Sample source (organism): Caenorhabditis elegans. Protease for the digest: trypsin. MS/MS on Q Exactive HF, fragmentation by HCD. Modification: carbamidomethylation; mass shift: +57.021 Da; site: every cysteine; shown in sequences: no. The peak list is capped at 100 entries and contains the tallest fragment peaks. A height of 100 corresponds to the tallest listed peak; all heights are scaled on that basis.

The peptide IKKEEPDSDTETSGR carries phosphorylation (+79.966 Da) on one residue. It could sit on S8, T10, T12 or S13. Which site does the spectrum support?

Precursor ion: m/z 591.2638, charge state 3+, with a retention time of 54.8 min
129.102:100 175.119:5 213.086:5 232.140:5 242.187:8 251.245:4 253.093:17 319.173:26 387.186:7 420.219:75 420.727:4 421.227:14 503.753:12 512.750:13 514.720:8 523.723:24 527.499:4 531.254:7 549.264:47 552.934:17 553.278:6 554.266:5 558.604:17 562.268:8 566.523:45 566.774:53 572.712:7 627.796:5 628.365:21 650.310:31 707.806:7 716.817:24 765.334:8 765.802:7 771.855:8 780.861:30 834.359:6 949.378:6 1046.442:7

When tested against y6 at 650.310 and y7 at 765.334, the placement at S8 holds and the placement at T10 does not. The ion evidence from y4 at 420.219, y5 at 549.264 and y6 at 650.310 matches a modified S8 and not a modification on T12. Placement on S8 fits y4 at 420.219, y5 at 549.264 and y6 at 650.310; placement on S13 does not. The modification is located at S8, i.e. IKKEEPDS[Phospho]DTETSGR.

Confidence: confident, 99%
Annotation: 175.119 y1; 232.140 y2; 319.173 y3; 420.219 y4; 549.264 y5; 650.310 y6; 765.334 y7; 572.712 y10++; 765.802 y13++; 242.187 b2; 628.365 b5; 420.727 b7++; 531.254 y5-H2O; 834.359 y8-H3PO4; 949.378 y9-H3PO4; 1046.442 y10-H3PO4; 523.723 y10-H3PO4++; 716.817 y13-H3PO4++; 780.861 y14-H3PO4++; 512.750 b9-H3PO4++; 627.796 b11-H3PO4++; 558.604 p-H3PO4+++; 213.086 int. PD; 387.186 int. KEE